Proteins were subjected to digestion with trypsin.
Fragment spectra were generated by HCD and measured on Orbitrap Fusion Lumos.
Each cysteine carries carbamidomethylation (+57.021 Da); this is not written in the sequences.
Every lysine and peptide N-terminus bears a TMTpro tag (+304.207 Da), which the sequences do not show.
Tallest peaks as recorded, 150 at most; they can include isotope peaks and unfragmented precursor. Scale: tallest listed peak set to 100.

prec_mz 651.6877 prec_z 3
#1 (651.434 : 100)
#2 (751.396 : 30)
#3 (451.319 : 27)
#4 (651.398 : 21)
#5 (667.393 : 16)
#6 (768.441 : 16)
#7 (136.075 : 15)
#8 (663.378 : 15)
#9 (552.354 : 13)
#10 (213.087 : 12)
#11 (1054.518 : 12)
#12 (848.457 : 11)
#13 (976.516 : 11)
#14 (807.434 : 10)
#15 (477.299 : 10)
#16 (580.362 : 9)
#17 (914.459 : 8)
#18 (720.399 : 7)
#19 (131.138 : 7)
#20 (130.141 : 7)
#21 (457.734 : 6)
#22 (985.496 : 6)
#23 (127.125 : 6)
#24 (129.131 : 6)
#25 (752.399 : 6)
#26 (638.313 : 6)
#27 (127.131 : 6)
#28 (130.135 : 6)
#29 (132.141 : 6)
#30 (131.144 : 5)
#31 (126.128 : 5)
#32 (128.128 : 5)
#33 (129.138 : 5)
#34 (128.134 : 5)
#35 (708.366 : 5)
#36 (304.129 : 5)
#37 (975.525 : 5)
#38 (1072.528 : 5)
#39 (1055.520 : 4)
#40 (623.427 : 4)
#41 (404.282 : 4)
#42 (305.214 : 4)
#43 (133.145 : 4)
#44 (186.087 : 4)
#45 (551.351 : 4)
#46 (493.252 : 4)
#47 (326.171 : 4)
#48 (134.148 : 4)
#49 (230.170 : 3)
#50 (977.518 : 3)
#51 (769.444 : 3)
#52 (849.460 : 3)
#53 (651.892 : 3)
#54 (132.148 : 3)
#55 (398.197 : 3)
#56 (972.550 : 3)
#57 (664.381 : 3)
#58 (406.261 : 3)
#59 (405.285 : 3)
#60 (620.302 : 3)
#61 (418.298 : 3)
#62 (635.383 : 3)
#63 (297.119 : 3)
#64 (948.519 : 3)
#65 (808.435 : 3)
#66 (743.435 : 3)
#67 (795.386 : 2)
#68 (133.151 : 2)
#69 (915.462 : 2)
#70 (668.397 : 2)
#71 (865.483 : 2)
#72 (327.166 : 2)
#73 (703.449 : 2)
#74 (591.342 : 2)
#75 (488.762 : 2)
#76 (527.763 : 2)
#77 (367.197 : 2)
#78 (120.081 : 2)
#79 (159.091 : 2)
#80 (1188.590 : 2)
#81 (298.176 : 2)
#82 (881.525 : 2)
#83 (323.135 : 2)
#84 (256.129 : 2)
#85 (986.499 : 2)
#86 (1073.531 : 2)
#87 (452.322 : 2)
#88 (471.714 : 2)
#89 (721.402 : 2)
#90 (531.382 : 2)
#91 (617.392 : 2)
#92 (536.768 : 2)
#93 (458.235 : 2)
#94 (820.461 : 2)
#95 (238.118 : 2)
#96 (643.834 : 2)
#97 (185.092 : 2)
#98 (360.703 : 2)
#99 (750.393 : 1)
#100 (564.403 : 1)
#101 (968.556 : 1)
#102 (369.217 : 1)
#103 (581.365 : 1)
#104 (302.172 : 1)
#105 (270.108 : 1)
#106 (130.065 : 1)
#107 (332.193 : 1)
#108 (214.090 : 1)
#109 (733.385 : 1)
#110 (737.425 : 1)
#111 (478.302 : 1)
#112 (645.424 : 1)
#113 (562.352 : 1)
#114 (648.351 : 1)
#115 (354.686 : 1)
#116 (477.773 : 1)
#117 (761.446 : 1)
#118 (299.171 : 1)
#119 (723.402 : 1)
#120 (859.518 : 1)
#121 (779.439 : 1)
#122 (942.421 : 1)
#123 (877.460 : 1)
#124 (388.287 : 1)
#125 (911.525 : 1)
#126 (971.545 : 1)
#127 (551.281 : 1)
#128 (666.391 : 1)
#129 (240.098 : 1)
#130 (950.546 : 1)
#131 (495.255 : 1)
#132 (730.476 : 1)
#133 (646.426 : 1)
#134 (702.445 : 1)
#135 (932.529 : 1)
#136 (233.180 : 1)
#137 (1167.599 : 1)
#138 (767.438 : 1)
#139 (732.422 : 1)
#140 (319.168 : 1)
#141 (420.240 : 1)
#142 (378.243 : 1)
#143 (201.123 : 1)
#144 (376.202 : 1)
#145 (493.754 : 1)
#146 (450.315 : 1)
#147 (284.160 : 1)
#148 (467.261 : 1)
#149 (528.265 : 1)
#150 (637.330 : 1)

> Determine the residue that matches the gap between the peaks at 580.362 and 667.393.
Between the peaks lies a gap of 87.031, matching serine (S), for which the residue mass is 87.032.

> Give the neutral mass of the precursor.
1952.041 Da, i.e. (m/z − 1.00728) × 3.

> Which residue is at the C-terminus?
That is lysine (K).

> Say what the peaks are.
{"451.319": "y1 +K", "580.362": "y2 +E", "667.393": "y3 +S", "768.441": "y4 +T", "881.525": "y5 +L", "968.556": "y6 +S", "420.240": "b1 +D", "551.281": "b2 +M", "638.313": "b3 +S", "751.396": "b4 +L", "914.459": "b5 +Y", "985.496": "b6 +A", "1072.528": "b7 +S", "562.352": "y2-H2O", "950.546": "y6-H2O", "620.302": "b3-H2O", "733.385": "b4-H2O", "1054.518": "b7-H2O", "1167.599": "b8-H2O", "723.402": "a4", "284.160": "internal SLT-H2O", "302.172": "internal SLT", "136.075": "imm Y", "305.214": "tag ion", "126.128": "tag reporter", "127.125": "tag reporter", "127.131": "tag reporter", "128.128": "tag reporter", "128.134": "tag reporter", "129.131": "tag reporter", "129.138": "tag reporter", "130.135": "tag reporter", "130.141": "tag reporter", "131.138": "tag reporter", "131.144": "tag reporter", "132.141": "tag reporter", "132.148": "tag reporter", "133.145": "tag reporter", "133.151": "tag reporter", "134.148": "tag reporter", "452.322": "y1 iso1", "581.365": "y2 iso1", "668.397": "y3 iso1", "752.399": "b4 iso1", "769.444": "y4 iso1", "915.462": "b5 iso1", "986.499": "b6 iso1", "1055.520": "b7-H2O iso1", "1073.531": "b7 iso1"}

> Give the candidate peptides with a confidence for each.
DMSLYASLTSEK (99%)

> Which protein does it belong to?
Microtubule-associated protein 1B (MAP1B, P46821), residues 1758 to 1769.

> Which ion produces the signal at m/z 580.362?
The signal at m/z 580.362 corresponds to y2, namely the last 2 residues (EK), charge 1+.

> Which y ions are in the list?
y1, y2, y3, y4, y5 and y6.

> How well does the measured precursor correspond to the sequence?
theoretical_mz=651.6880; error=-0.5 ppm.